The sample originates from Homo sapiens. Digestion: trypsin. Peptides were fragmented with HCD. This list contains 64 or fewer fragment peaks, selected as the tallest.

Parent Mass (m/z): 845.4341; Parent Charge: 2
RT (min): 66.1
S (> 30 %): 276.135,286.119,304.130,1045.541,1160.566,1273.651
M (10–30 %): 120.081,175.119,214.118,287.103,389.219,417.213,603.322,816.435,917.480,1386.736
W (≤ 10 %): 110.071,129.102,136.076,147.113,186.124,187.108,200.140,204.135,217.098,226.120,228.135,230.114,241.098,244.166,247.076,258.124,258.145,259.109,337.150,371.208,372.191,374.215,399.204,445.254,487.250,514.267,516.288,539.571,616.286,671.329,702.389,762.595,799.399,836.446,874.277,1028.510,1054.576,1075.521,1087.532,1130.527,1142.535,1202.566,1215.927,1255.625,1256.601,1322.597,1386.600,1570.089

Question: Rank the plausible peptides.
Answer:
  (ac)-NFILDQTNVSAAAQR [0.99]

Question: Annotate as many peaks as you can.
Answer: y12 (1273.651), b2 (304.130), a2 (276.135), y11 (1160.566), b2-H2O (286.119), y10 (1045.541), y6 (603.322), y9 (917.480), a3 (389.219), immonium F (120.081), b3 (417.213), y13 (1386.736), y8 (816.435), y1 (175.119), b2-NH3 (287.103), internal-NV (214.118), y10-NH3 (1028.510), b3-H2O (399.204), y4 (445.254), y7 (702.389), y3 (374.215), y5 (516.288), internal-NV-CO (186.124), internal-NVSA (372.191), internal-VSA (258.145), y10-H2O++ (514.267), internal-QT (230.114), internal-VS (187.108), y8-NH3 (799.399)

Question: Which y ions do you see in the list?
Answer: y1, y3, y4, y5, y6, y7, y8, y9, y10, y11, y12 and y13.

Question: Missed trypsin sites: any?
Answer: Missed cleavages: none.